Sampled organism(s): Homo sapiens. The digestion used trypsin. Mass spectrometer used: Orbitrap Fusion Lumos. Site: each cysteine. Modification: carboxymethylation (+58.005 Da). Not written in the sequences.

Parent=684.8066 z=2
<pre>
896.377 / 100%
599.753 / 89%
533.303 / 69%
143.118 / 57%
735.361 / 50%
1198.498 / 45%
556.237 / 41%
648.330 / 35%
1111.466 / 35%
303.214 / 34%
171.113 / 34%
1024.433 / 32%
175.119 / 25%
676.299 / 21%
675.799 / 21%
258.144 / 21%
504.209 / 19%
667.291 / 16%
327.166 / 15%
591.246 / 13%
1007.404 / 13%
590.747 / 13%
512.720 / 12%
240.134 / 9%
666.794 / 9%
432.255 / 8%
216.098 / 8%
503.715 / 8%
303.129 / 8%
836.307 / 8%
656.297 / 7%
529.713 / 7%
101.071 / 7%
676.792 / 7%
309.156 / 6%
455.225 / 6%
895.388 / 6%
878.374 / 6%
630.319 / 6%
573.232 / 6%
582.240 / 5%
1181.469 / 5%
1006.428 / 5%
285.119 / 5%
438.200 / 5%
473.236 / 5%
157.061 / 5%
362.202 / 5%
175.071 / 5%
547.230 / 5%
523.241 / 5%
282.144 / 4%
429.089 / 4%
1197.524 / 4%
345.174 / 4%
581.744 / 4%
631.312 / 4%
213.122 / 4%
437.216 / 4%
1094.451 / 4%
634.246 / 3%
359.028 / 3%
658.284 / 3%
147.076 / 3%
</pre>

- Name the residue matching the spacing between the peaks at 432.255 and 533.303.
  The residue mass of threonine (T) is 101.048, which matches the gap of 101.048.

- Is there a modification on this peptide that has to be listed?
  Yes, specifically deamidation on N8.

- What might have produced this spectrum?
  GLSSQCSN(+0.98)TEKR
Confidence in the match: 99%
Alternatives: none close

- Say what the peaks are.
  101.071 (imm Q), 143.118 (a2), 147.076 (internal SS-CO), 157.061 (internal SS-H2O), 171.113 (b2), 175.071 (internal SS), 175.119 (y1), 216.098 (internal SQ), 240.134 (b3-H2O), 258.144 (b3), 285.119 (internal SSQ-H2O), 303.129 (internal SSQ), 303.214 (y2), 327.166 (b4-H2O), 345.174 (b4), 432.255 (y3), 455.225 (b5-H2O), 473.236 (b5), 503.715 (y8-H2O 2+), 504.209 (y8-NH3 2+), 512.720 (y8 2+), 533.303 (y4), 547.230 (y9-H2O 2+), 556.237 (y9 2+), 590.747 (y10-H2O 2+), 591.246 (y10-H2O 2+ 13C), 599.753 (y10 2+), 630.319 (y5-H2O), 634.246 (b6), 648.330 (y5), 656.297 (y11 2+), 675.799 (precursor-H2O 2+), 676.299 (precursor-NH3 2+), 735.361 (y6), 836.307 (b8), 878.374 (y7-H2O), 896.377 (y7), 1006.428 (y8-H2O), 1007.404 (y8-NH3), 1024.433 (y8), 1111.466 (y9), 1181.469 (y10-NH3), 1198.498 (y10)

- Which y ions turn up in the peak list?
  y1, y2, y3, y4, y5, y6, y7, y8, y9, y10 and y11.

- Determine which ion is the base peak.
  At m/z 896.377 the ion is y7, which denotes the last 7 residues (CSNTEKR), charge 1+.